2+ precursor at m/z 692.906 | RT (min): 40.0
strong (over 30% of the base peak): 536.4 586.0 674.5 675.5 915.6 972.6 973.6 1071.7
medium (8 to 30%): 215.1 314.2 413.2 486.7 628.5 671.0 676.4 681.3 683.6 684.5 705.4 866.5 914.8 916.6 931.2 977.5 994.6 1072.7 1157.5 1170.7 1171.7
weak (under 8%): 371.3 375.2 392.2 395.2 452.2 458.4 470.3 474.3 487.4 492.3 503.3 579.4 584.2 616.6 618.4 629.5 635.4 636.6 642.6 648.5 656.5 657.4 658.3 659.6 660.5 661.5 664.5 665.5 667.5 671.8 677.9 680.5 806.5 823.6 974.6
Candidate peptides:
#1 TIVVGPISDEVKK, 0.99
Formula: C62H109N15O20
Monoisotopic mass: 1383.7973 Da
Share of listed intensity explained: 59%
Neutral mass: 1383.797 Da
Order not fixed by the main ion series: P6-I7, E10-K13
Interpreted peaks: y4 (503.3) | y5 (618.4) | y6 (705.4) | y8 (915.6) | y8++ (458.4) | y9 (972.6) | y9++ (486.7) | y10 (1071.7) | y10++ (536.4) | y11 (1170.7) | y11++ (586.0) | y12++ (642.6) | b2 (215.1) | b3 (314.2) | b4 (413.2) | b5 (470.3) | b7 (680.5) | b4-H2O (395.2) | y8 M+1 (916.6) | y9 M+1 (973.6) | y10 M+1 (1072.7) | y11 M+1 (1171.7)

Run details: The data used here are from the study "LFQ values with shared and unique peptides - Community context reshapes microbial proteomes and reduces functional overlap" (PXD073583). Cell pellets sonicated, proteins separated by SDS-PAGE with in-gel digestion, or S-Trap plus basic pH reversed-phase fractionation for pairwise pellets; supernatants enriched with StrataClean beads then gel. C18 nanoLC, CID data-dependent MS/MS on LTQ Orbitrap, Velos Pro or Elite. Recorded for this sample: medium: YCFA medium. Peptides were produced with trypsin as the protease. Fragmentation type: CID. Fragment tolerance: 0.5 m/z.